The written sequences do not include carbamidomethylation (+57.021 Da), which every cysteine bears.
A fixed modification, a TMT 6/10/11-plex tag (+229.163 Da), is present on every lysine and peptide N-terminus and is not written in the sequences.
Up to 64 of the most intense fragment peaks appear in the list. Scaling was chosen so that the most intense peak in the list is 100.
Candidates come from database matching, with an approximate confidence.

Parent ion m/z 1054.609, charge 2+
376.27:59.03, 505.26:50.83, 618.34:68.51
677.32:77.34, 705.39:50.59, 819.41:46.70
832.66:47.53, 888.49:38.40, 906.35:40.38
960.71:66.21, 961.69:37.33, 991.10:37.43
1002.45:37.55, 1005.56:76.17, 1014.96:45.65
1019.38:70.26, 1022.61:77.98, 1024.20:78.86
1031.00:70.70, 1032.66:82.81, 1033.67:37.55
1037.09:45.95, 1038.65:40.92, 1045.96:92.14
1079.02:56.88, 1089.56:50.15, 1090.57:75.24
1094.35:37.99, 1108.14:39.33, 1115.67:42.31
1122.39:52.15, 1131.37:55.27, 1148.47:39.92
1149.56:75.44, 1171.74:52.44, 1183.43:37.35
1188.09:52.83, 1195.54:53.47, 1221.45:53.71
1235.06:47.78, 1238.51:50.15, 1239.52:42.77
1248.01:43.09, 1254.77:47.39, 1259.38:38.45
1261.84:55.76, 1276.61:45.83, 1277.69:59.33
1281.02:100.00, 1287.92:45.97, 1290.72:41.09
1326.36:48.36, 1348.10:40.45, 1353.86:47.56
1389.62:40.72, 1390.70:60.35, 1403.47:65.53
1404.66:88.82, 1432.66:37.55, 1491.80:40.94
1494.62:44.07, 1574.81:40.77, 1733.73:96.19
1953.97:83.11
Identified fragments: y1 at 376.27 | y2 at 505.26 | y3 at 618.34 | y5 at 832.66 | y6 at 960.71 | y7 at 1089.56 | y10 at 1403.47 | b5 at 705.39 | b6 at 819.41 | b7 at 906.35 | b8 at 1019.38 | b9 at 1148.47 | b10 at 1276.61 | b11 at 1389.62 | precursor-H2O²⁺ at 1045.96 | y6 13C at 961.69
Top candidate: AFSGLNSLEQLTLEK
Reliability: 99%
Modified residues: only the fixed ones; Monoisotopic mass: 2107.1931 Da; Backbone bonds with an ion: 10 of 14; Source protein: Leucine-rich repeat and immunoglobulin-like domain-containing nogo receptor-interacting protein 1 (LINGO1, Q96FE5); Taxon: Homo sapiens; Observed mass: 2107.203 Da; Order not fixed by the main ion series: A1-L5

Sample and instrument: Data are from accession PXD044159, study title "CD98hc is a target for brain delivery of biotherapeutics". The sample derives from Homo sapiens. The protease used was trypsin. Instrument: Orbitrap Fusion; fragmentation: CID. Low-resolution MS/MS; allow 0.5 m/z on fragment masses.